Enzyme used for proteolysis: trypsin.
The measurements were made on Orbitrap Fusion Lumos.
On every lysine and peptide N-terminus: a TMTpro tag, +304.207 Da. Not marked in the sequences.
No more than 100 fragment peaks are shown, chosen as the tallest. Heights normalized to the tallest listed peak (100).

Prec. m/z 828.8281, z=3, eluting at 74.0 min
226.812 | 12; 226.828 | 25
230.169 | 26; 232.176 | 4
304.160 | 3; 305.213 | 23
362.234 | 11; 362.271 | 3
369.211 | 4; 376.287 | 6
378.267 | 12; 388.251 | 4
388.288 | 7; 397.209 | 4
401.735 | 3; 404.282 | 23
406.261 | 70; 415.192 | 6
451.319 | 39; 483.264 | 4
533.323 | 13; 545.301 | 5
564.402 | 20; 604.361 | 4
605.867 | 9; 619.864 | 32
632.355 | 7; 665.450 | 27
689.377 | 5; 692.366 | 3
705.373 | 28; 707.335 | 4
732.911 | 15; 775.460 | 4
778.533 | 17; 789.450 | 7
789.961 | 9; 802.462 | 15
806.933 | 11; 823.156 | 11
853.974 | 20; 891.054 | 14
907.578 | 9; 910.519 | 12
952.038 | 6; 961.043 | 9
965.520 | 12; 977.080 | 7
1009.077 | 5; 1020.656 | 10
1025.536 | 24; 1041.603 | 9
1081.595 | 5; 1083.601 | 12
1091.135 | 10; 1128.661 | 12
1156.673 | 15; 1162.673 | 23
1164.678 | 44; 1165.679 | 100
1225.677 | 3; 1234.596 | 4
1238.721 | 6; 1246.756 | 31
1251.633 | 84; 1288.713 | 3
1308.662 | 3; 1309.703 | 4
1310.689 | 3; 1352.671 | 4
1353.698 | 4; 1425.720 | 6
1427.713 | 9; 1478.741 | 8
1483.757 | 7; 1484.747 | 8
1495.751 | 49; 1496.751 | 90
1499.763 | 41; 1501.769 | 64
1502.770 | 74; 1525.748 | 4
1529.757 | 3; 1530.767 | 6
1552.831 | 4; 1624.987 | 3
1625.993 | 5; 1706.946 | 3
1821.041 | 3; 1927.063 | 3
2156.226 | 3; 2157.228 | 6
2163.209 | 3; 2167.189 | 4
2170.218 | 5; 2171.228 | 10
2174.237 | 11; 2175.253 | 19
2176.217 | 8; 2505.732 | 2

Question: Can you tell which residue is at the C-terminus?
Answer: K, that is, lysine.

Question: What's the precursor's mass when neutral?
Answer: 2483.462 Da, obtained as 3 × (m/z − 1.00728).

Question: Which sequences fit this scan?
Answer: VEGDTKPELELTLK
Reliability: 0.99

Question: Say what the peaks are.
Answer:
  305.213 intact tag
  376.287 a(1)
  404.282 b(1)
  451.319 y(1)
  533.323 b(2)
  564.402 y(2)
  619.864 b(6)²⁺
  665.450 y(3)
  705.373 b(4)
  732.911 b(8)²⁺
  778.533 y(4)
  789.450 b(9)²⁺
  823.156 precursor-NH3³⁺
  853.974 b(10)²⁺
  907.578 y(5)
  910.519 b(11)²⁺
  952.038 b(12)-H2O²⁺
  961.043 b(12)²⁺
  1009.077 b(13)-NH3²⁺
  1020.656 y(6)
  1238.721 b(6)
  1246.756 y(8)
  1706.946 b(10)

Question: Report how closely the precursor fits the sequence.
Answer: The computed m/z is 828.8296; the error is therefore -1.8 ppm.

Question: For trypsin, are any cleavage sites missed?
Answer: No site was missed.

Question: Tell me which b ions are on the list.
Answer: b1, b2, b4, b6, b8, b9, b10, b11 and b12.

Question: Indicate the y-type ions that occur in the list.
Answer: y1, y2, y3, y4, y5, y6 and y8.